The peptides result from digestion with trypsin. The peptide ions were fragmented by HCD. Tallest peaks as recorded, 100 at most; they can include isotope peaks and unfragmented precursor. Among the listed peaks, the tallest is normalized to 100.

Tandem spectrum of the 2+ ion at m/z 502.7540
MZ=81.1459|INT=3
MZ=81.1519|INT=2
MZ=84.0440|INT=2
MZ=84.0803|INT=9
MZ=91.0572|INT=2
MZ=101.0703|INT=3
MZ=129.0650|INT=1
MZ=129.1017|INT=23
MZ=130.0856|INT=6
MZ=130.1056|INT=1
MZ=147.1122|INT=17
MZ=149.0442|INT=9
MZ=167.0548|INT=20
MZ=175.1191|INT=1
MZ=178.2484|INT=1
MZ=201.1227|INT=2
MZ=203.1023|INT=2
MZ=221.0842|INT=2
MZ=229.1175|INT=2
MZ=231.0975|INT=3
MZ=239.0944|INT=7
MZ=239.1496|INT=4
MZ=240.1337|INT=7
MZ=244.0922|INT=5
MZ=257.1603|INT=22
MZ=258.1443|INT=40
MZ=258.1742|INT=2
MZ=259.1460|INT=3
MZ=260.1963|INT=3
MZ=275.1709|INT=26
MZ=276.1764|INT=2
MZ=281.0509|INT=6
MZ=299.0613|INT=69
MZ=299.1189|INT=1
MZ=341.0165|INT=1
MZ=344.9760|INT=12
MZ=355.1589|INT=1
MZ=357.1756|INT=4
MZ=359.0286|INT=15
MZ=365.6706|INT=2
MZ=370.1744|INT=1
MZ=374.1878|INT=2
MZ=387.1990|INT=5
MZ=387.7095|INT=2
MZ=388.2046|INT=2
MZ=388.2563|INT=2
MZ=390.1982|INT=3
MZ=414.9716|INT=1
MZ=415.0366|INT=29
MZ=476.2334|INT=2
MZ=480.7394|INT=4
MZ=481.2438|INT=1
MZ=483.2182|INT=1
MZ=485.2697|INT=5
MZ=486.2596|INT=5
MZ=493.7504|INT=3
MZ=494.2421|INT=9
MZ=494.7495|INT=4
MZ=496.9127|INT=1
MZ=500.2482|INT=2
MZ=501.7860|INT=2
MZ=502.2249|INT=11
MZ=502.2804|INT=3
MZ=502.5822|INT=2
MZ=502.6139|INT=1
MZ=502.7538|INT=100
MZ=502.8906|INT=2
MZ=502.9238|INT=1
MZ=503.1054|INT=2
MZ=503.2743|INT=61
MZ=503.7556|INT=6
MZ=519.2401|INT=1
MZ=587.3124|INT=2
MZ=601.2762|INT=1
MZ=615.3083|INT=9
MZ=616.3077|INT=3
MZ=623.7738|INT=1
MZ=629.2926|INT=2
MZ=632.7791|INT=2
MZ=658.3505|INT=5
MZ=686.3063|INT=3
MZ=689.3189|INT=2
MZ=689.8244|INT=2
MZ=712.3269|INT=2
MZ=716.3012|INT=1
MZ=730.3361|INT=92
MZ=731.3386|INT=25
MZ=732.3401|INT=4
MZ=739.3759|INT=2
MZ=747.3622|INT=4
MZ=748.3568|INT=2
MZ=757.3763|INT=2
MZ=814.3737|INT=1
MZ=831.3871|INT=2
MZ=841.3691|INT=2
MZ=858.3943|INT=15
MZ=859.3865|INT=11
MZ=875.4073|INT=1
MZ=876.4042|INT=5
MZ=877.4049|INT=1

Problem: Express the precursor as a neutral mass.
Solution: Take the m/z, subtract 1.00728, multiply what remains by 2, and you get 1003.493 Da.

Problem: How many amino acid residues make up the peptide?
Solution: It contains 8 residues.

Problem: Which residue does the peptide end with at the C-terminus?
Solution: It is lysine (K).

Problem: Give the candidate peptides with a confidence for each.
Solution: TERVEDQK, probability 99%

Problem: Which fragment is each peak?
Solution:
imm E-H2O 84.0440
imm K-NH3 84.0803
imm Q 101.0703
y1-H2O 129.1017
y1-NH3 130.0856
y1-H2O 13C 130.1056
y1 147.1122
int. VE-CO 201.1227
a2 203.1023
int. VE 229.1175
b2 231.0975
int. DQ 244.0922
y2-H2O 257.1603
y2-NH3 258.1443
y2-NH3 13C 259.1460
y2 275.1709
y2 13C 276.1764
b6(2+) 365.6706
b3-NH3 370.1744
b3 387.1990
y6(2+) 387.7095
b3 13C 388.2046
y3 390.1982
p-H2O(2+) 493.7504
p-NH3(2+) 494.2421
int. RVED 500.2482
p(2+) 502.7538
y4 519.2401
a5 587.3124
y5-NH3 601.2762
b5 615.3083
b5 13C 616.3077
b6-H2O 712.3269
b6 730.3361
b6 13C 731.3386
b6 13C2 732.3401
y6-NH3 757.3763
b7-NH3 841.3691
b7 858.3943

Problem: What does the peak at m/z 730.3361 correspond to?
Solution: The ion observed at m/z 730.3361 is b6. It represents the first 6 residues (TERVED), charge 1+.

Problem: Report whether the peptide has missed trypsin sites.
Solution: Missed after R3; count 1.

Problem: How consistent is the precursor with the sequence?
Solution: Taking 502.7540 as the calculated m/z, the error equals 0.0 ppm.